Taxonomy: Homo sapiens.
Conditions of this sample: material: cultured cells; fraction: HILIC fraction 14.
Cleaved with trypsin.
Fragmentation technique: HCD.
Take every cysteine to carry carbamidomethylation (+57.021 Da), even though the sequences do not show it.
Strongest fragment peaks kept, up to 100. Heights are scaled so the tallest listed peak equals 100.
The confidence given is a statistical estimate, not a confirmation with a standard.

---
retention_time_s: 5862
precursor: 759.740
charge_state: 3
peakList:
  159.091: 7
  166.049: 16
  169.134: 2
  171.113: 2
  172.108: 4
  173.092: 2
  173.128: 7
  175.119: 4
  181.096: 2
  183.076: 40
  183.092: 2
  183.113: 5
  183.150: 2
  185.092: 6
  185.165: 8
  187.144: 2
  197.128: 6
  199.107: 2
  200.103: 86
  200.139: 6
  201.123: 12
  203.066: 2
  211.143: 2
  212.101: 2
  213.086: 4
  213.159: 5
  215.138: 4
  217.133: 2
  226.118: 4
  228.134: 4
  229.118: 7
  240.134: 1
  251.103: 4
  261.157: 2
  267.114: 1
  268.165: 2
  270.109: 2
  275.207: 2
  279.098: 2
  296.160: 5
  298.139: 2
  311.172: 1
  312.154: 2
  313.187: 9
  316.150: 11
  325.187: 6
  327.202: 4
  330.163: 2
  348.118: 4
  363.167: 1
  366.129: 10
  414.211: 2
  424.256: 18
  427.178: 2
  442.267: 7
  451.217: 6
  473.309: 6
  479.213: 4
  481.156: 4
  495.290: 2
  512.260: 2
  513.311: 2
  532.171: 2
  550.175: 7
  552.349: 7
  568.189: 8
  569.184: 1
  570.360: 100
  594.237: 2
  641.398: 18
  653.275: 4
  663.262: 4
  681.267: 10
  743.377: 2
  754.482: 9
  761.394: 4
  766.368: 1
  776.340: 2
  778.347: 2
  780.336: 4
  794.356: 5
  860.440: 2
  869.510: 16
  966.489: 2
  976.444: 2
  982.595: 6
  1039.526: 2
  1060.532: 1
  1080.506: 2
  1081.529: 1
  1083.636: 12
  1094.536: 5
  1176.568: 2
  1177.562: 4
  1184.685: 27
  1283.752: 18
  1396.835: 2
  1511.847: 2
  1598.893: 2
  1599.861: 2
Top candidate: AQLSDYSDIVTTLDLAPPTKK picked at isotope +1
Conf.: fairly confident
Modifications: none | Elemental formula: C101H166N24O35 | Explained intensity: 73% | Bonds covered: 15 of 20 | Source protein: Double-strand-break repair protein rad21 homolog (RAD21, O60216) | Location: 339-359 | Species: Homo sapiens | Precursor neutral mass: 2276.198 Da (M+1 peak) | Residues whose order the peaks leave open: A1-Q2, S4-Y6, P18-T19
Fragment annotation: internal PT-CO 171.11, a2 172.11, internal LS-CO 173.13, internal PT-H2O 181.10, b2-NH3 183.08, internal LS-H2O 183.11, internal IV-CO 185.17, internal TL-CO 187.14, internal TL-H2O 197.13, internal PT 199.11, b2 200.10, internal LS 201.12, internal SD 203.07, internal IV 213.16, internal TL 215.14, internal DI 229.12, internal YS 251.10, y2 275.21, internal DY 279.10, b3-NH3 296.16, internal LSD-H2O 298.14, internal TLD-H2O 312.15, b3 313.19, internal LSD 316.15, internal PTK 327.20, internal TLD 330.16, internal SDY-H2O 348.12, internal SDY 366.13, internal PPTK 424.26, y4 473.31, internal LSDY 479.21, internal DYSD 481.16, y5-H2O 552.35, y5 570.36, y6 641.40, y7 754.48, y8 869.51, y9 982.60, y10 1083.64, y11 1184.69, y12 1283.75, y13 1396.84, y14 1511.85, y15 1598.89